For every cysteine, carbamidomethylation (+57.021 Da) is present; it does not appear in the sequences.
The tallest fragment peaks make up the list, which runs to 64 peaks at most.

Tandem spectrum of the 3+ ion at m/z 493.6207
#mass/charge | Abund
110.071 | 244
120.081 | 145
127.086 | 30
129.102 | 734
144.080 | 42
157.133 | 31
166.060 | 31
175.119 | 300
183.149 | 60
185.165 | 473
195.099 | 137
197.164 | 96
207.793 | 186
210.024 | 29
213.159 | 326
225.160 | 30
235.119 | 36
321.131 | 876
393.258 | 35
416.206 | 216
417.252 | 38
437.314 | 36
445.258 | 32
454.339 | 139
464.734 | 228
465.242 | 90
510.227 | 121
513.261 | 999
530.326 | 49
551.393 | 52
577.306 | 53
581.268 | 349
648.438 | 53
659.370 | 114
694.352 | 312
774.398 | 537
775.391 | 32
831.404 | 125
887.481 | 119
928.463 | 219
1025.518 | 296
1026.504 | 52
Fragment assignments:
175.119,y1 +R
510.227,y4 +YGD
581.268,y5 +A
694.352,y6 +L
831.404,y7 +H
416.206,y7++
928.463,y8 +P
464.734,y8++
1025.518,y9 +P
513.261,y9++
454.339,b4
551.393,b5 +P
648.438,b6 +P
393.258,b7++ +H
225.160,b2-NH3
437.314,b4-NH3
185.165,LV-CO internal
213.159,LV internal
235.119,PH internal
445.258,IPPH internal
110.071,imm H
Best hit: KLVIPPHLAYGDR
Certainty: very high, 99%
Chemical formula: C69H111N19O17
Bonds covered: 7 of 12
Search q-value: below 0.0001
From protein: Peptidyl-prolyl cis-trans isomerase (RAM_00300, A0A9R0NQ42)
Observed mass: 1477.840 Da

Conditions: The sample material stems from Amycolatopsis mediterranei S699. Sample details: material: cells. The peptides result from digestion with trypsin. The mass spectrometer used for acquisition was Q Exactive.